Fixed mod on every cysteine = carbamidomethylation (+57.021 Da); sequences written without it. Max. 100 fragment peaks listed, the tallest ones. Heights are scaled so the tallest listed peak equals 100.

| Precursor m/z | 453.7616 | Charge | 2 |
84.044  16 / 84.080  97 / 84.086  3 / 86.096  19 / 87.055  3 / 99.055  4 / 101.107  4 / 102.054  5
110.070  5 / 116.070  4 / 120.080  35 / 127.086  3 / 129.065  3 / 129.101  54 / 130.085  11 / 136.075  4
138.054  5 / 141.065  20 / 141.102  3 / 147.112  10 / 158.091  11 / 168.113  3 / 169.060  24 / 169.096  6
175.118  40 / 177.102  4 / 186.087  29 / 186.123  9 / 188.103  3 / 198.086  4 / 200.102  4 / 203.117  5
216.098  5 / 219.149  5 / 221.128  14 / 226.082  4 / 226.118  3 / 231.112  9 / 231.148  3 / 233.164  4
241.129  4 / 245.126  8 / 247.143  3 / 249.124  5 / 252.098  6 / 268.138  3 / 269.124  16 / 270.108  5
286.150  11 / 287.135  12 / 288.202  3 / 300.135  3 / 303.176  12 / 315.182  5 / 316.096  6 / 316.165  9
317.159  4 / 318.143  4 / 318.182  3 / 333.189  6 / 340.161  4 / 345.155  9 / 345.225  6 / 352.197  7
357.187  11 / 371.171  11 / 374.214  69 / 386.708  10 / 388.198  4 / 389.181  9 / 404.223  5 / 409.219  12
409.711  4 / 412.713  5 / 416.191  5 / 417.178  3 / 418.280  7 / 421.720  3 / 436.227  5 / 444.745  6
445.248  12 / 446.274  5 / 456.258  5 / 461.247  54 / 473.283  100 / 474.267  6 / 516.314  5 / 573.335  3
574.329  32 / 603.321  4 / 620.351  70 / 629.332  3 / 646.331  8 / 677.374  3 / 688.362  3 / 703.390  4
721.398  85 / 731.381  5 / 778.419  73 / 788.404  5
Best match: KGFIGAASR, probability 99%
Molecular formula: C40H67N13O11
Precursor error: +0.4 ppm
Explained intensity: 42%
Cleavages seen: 7 of 8
Protein: Uncharacterized protein (KIW84_070013, A0A9D4VEK6)
Protein's organism: Pisum sativum
Neutral mass: 905.509 Da
Residues whose order the peaks leave open: A7-S8
Assigned peaks:
immonium K-NH3 84.080
immonium L/I 86.096
a1 101.107
immonium F 120.080
y1-NH3 158.091
b2-H2O 168.113
b2-NH3 169.096
y1 175.118
b2 186.123
internal GAA 200.102
y2-NH3 245.126
b3-H2O 315.182
b3-NH3 316.165
internal GFI 318.182
b3 333.189
y7-H2O²⁺ 352.197
y4 404.223
a4 418.280
prec-NH3²⁺ 445.248
b4 446.274
y5 461.247
b6 574.329
y7-H2O 703.390
y7 721.398
y8 778.419
Apparently also in the isolation window: ANTFVAQR, 2+, precursor 453.74. Ions: b2 186.087, b3 287.135, y2 303.176, y3 374.214, y4 473.283, y5 620.351

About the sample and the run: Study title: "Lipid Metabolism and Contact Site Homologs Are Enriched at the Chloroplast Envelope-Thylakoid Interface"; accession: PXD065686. The material is from Lathyrus oleraceus. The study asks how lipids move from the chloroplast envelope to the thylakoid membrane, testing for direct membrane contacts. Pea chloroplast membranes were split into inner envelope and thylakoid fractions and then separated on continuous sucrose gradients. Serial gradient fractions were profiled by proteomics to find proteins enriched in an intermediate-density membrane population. Sample details: material: chloroplast membrane fraction; extract: sucrose gradient membrane fraction, in-gel tryptic digest. Digestion was done with trypsin. The instrument in this experiment was Orbitrap Eclipse.